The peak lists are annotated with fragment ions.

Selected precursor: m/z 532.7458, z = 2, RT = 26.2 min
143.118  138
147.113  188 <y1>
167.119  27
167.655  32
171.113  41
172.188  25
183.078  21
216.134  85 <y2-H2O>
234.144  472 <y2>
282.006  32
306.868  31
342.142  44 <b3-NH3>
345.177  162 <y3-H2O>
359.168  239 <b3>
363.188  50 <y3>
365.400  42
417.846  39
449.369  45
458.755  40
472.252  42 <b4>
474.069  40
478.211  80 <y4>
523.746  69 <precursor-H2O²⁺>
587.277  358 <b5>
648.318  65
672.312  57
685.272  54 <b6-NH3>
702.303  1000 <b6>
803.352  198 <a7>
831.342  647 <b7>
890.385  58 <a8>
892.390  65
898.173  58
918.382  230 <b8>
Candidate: RSDLDDESK [0.99]
Precursor mass error: -1.1 ppm | Bonds covered: 6 of 8 | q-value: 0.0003 | Measured neutral mass: 1063.477 Da | Residues whose order the peaks leave open: R1-D3

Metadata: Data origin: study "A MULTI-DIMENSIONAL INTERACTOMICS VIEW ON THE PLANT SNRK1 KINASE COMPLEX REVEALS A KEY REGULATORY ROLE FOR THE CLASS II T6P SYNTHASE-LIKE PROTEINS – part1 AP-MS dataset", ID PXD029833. Sample origin: Arabidopsis thaliana. Enzyme: trypsin.